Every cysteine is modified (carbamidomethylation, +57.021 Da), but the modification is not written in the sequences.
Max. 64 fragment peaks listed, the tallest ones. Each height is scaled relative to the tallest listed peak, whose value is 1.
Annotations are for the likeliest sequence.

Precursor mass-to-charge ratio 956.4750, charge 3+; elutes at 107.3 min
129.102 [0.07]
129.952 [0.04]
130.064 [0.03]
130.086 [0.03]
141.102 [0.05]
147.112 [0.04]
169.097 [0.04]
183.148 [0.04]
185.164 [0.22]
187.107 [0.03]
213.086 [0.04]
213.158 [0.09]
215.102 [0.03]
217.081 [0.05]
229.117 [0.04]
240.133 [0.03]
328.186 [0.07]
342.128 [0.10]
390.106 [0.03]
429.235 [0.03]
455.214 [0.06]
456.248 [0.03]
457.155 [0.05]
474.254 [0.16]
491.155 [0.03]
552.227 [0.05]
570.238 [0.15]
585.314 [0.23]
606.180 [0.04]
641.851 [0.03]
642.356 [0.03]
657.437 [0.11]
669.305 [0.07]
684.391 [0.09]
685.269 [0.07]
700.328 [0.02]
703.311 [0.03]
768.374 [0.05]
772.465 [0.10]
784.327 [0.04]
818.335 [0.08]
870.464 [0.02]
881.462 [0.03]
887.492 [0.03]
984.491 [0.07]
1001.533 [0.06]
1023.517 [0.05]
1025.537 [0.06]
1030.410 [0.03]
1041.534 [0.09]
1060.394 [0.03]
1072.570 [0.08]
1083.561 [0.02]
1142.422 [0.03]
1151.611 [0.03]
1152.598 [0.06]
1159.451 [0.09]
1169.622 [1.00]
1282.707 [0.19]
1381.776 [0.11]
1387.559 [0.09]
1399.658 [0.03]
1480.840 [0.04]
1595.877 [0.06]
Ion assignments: y1 (147.112), y6 (657.437), y7 (772.465), y8 (887.492), y9 (1001.533), y10 (1072.570), y11 (1169.622), y11^2+ (585.314), y12 (1282.707), y12^2+ (641.851), y13 (1381.776), y14 (1480.840), y15 (1595.877), y19^2+ (1025.537), b2 (213.158), b3 (328.186), b4 (429.235), b6 (703.311), b7 (818.335), b9 (1030.410), b10 (1159.451), b12 (1387.559), y1-18 (129.102), y1-17 (130.086), y8-17 (870.464), y11-18 (1151.611), y11-17 (1152.598), b10-17 (1142.422), a2 (185.164), internal PA-28 (141.102), internal PA (169.097), internal VD-28 (187.107), internal DP (213.086), internal VD (215.102), internal DT (217.081), internal ID (229.117), internal PDE (342.128), internal NCD (390.106), internal PDEI (455.214), internal DPDE (457.155), internal DTNC (491.155), internal PDEID (570.238), internal PDEIDV (669.305), y12^2+ M+1 (642.356)
Shortlist:
1. IVDTNCDPDEIDVVIPANDDAIRAVK	0.99
PTMs: only the fixed ones
Chemical formula: C121H199N33O45S
Calculated monoisotopic mass: 2866.4019 Da
Matched intensity: 79%
Bonds covered: 18 of 25
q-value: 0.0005
Source protein: Small ribosomal subunit protein uS2 (rpsB, P21464)
Protein positions: 186-211
Species: Bacillus subtilis
Measured neutral mass: 2866.403 Da
Termini: one end was not made by the enzyme
Order taken from the database: I1-V2, N5-C6, P8-D9, A21-V25

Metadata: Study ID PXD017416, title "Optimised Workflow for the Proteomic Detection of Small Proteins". Sample from Bacillus subtilis subsp. subtilis str. 168. The sample: strain: 168 trp+; material: cells (intracellular proteins); extract: Lys-C digest; method: Q Exactive, HCD. The fragments were produced by HCD.